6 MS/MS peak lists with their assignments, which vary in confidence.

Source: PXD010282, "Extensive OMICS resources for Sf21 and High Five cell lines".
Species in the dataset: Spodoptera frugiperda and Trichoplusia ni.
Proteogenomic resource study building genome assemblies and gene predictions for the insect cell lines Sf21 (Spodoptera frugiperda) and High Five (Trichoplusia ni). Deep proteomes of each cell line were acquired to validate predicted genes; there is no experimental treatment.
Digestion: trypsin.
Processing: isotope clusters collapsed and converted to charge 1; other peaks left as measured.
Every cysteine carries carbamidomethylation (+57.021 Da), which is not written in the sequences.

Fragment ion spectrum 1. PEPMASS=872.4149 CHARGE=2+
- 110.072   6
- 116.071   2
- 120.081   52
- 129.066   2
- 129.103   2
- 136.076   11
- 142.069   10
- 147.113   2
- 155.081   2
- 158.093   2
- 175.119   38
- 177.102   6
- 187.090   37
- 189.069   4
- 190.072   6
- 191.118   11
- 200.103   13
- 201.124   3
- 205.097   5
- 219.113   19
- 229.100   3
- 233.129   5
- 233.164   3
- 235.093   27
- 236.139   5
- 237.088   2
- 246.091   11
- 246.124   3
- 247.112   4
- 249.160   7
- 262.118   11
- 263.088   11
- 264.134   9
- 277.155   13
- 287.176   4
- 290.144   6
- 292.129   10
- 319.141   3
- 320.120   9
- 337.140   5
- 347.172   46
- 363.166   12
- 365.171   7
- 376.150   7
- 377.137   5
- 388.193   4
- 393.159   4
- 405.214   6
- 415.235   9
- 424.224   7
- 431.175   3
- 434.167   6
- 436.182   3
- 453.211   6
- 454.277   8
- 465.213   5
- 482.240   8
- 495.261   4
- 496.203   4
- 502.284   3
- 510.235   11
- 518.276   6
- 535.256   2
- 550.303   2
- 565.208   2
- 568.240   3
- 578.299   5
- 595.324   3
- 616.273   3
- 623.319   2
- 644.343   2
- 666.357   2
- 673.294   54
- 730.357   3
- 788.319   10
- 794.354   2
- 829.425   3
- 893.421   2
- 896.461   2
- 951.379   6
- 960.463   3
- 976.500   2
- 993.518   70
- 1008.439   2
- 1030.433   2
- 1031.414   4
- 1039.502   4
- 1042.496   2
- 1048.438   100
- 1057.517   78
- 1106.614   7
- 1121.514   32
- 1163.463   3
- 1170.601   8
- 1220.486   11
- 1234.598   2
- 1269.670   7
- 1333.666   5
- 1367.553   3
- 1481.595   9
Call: FAQYLPMVM[Oxidation]EPVM[Oxidation]R
Match confidence: near certain
Annotated peaks:
y1 +R: 175.119
y4 +PVM[Oxidation]: 518.276
y6 +M[Oxidation]E: 794.354
y7 +V: 893.421
y9 +PM: 1121.514
y10 +L: 1234.598
b2 +FA: 219.113
b3 +Q: 347.172
b4 +Y: 510.235
b5 +L: 623.319
y1-NH3: 158.093
y4-CH4SO: 454.277
y6-CH4SO: 730.357
y7-CH4SO: 829.425
y8-CH4SO: 960.463
y9-CH4SO: 1057.517
y10-CH4SO: 1170.601
y11-CH4SO: 1333.666
a2: 191.118
a4: 482.240
a5: 595.324
int AQY: 363.166
int QYL: 405.214
imm F: 120.081
imm Y: 136.076

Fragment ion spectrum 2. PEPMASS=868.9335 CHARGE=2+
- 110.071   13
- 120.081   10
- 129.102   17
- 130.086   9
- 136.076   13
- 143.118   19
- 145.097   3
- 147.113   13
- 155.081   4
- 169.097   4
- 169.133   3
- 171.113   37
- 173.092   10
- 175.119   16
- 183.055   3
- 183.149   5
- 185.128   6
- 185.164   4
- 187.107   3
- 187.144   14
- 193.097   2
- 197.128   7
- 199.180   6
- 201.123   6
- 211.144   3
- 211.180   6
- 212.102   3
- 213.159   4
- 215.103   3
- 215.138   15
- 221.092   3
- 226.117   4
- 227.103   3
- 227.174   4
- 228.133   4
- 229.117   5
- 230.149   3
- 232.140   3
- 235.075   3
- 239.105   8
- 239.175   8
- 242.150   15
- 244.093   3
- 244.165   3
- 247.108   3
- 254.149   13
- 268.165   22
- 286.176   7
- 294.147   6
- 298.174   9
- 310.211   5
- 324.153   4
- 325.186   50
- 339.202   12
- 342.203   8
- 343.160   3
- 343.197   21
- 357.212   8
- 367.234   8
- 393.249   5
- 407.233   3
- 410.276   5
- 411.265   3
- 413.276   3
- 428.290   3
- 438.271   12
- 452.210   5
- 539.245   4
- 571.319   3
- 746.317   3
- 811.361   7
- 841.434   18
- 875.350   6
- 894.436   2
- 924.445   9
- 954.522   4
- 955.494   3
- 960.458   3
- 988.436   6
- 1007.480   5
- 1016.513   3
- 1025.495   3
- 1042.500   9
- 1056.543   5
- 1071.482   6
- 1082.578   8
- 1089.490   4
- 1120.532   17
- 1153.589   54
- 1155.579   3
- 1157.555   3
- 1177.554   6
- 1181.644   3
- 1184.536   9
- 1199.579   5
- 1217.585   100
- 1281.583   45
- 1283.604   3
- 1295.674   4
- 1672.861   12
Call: AVATLPPEQM[Oxidation]FELM[Oxidation]K
Match confidence: near certain
Annotated peaks:
y1 +K: 147.113
y2 +M[Oxidation]: 294.147
y3 +L: 407.233
y9: 1184.536
y10 +P: 1281.583
b2 +AV: 171.113
b3 +A: 242.150
b4 +T: 343.197
y1-H2O: 129.102
y1-NH3: 130.086
y2-CH4SO: 230.149
y7-CH4SO: 894.436
y9-CH4SO: 1120.532
y10-CH4SO: 1217.585
b4-H2O: 325.186
b5-H2O: 438.271
a2: 143.118
int ATL-H2O: 268.165
int ATL: 286.176
int PPE: 324.153
int PPEQ: 452.210
int PPEQM[Oxidation]F: 746.317
imm F: 120.081

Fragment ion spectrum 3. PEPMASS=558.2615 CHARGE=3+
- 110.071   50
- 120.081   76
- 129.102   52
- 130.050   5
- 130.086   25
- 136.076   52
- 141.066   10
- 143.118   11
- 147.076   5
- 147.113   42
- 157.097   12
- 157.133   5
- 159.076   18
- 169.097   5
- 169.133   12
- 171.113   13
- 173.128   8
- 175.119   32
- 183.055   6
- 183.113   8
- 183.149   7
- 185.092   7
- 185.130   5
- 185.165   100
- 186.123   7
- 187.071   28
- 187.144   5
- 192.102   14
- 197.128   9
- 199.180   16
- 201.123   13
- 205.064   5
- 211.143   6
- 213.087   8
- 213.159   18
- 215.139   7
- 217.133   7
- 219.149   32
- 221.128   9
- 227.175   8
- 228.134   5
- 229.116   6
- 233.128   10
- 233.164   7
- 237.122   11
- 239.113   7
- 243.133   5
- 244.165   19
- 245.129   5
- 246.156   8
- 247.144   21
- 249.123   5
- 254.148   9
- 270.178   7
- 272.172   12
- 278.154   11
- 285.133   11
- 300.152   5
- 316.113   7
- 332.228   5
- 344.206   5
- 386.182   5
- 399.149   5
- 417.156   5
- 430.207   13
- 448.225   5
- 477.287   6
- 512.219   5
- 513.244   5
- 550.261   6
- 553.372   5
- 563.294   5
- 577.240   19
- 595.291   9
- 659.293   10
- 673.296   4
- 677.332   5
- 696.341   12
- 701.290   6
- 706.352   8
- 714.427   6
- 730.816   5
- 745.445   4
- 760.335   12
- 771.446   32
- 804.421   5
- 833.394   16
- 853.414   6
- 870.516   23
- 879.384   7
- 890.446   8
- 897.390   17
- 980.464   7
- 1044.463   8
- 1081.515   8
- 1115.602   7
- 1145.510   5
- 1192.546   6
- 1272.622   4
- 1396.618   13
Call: VIGEETFHTFSM[Oxidation]MK
Match confidence: very likely
Runners-up: VIGEETFHTFSMM[Oxidation]K, long shot
Annotated peaks for the first candidate:
y1 +K: 147.113
y2 +M: 278.154
y4 +SM[Oxidation]: 512.219
y5 +F: 659.293
y6 +T: 760.335
y7 +H: 897.390
y8 +F: 1044.463
y9 +T: 1145.510
y12++ +GEE: 730.816
b2 +VI: 213.159
b3 +G: 270.178
y1-H2O: 129.102
y1-NH3: 130.086
y5-CH4SO: 595.291
y6-CH4SO: 696.341
y7-CH4SO: 833.394
y7-H2O: 879.384
y8-CH4SO: 980.464
y9-CH4SO: 1081.515
y12-CH4SO: 1396.618
b8-H2O++: 448.225
a2: 185.165
int GEE: 316.113
int TFH: 386.182
imm H: 110.071
imm F: 120.081

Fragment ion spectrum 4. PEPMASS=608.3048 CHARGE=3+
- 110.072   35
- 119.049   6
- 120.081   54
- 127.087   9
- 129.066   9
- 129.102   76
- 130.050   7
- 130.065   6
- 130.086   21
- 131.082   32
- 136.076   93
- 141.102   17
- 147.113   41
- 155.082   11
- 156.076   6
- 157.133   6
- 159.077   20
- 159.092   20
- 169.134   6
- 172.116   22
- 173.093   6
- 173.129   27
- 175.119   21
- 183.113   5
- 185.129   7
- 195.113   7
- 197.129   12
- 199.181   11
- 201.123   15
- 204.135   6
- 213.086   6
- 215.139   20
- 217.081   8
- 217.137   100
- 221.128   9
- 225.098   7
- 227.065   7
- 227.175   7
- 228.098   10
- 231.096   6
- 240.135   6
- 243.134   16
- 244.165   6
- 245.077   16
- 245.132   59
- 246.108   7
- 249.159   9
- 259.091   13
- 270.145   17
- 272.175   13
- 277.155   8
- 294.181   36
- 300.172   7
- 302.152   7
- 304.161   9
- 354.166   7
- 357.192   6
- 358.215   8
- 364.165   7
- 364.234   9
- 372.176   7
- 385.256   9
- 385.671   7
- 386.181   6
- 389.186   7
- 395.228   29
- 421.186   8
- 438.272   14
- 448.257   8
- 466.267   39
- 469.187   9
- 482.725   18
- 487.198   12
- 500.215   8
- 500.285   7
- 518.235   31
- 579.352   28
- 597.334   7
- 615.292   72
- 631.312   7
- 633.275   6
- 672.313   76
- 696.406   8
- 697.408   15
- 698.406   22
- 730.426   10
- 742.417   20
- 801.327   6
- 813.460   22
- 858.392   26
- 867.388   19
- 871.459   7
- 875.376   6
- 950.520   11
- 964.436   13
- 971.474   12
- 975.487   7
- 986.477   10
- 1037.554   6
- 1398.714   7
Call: none found

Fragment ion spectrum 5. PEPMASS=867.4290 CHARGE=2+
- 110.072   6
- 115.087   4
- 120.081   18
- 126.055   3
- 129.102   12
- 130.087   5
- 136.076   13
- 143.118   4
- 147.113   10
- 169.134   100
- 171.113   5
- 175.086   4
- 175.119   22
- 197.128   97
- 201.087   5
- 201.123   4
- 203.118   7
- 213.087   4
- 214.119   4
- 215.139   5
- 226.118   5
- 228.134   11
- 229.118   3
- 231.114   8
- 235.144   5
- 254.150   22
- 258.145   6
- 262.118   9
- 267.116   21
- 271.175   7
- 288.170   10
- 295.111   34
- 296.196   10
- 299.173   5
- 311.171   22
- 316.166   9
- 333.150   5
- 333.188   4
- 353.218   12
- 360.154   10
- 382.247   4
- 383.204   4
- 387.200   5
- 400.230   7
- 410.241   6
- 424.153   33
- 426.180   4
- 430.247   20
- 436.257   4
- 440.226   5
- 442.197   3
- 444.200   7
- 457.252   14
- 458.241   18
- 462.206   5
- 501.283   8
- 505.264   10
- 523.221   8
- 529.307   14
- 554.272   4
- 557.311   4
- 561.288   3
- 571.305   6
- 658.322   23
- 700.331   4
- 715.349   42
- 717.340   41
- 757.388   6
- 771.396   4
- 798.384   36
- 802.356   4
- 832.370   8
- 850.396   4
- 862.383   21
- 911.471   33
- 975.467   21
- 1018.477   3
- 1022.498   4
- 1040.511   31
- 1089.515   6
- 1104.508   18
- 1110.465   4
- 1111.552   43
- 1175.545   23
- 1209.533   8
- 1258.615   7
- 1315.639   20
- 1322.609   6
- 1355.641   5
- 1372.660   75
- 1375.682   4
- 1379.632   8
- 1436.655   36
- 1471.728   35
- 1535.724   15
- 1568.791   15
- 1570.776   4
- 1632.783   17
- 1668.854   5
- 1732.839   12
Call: none found

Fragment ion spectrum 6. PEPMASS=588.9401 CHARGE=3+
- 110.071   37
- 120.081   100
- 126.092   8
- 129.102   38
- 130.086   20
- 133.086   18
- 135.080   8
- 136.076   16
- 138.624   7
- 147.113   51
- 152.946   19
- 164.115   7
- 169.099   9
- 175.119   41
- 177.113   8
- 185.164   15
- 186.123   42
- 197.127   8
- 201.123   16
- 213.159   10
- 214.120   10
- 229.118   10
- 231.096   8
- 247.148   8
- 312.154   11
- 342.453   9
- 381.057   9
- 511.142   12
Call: no confident match